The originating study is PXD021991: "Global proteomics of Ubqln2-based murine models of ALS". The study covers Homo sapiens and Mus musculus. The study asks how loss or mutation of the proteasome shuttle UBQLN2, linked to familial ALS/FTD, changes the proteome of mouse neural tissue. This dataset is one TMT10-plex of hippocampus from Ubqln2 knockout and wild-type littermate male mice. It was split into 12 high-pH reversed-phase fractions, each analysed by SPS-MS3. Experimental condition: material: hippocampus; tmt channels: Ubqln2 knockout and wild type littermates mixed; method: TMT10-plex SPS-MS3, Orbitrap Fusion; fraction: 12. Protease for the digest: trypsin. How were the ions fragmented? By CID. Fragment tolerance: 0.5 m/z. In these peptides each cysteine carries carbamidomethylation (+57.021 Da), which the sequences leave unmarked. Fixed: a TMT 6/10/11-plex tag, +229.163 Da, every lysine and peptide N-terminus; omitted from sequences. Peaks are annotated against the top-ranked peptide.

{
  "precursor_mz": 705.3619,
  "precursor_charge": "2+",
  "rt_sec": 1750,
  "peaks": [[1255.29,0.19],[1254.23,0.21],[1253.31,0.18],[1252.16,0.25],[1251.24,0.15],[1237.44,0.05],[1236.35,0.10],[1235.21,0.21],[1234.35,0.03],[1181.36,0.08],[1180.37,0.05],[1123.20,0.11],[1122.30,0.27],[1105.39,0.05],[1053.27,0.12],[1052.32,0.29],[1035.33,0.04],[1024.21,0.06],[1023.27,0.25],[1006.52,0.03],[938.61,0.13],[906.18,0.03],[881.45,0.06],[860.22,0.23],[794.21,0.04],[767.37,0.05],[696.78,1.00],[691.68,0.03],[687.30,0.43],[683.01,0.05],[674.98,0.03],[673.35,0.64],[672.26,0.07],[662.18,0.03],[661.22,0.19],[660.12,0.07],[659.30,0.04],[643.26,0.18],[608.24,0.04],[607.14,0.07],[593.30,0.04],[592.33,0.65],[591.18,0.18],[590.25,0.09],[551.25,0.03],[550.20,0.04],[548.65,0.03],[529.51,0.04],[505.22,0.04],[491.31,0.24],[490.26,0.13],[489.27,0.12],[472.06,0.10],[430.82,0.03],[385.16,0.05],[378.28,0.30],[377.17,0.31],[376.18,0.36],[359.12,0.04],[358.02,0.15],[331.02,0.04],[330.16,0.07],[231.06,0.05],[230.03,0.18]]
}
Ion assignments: 1052.32: y9; 1122.30: b8; 1023.27: b7; 860.22: b6; 1235.21: b9; 643.26: b4; 358.02: b1; 1053.27: y9 iso1; 1123.20: b8 iso1; 472.06: b2; 1236.35: b9 iso1; 590.25: y5-NH3; 607.14: y5; 330.16: a1; 1024.21: b7 iso1; 881.45: y7; 1105.39: b8-NH3; 767.37: y6; 359.12: b1 iso1; 550.20: y4; 1035.33: y9-NH3
Ranked matches:
1. QNGNCGYVLR, 99%
PTMs: only the fixed ones
Error: +0.6 ppm
Bonds covered: 9 of 9
Observed mass: 1408.709 Da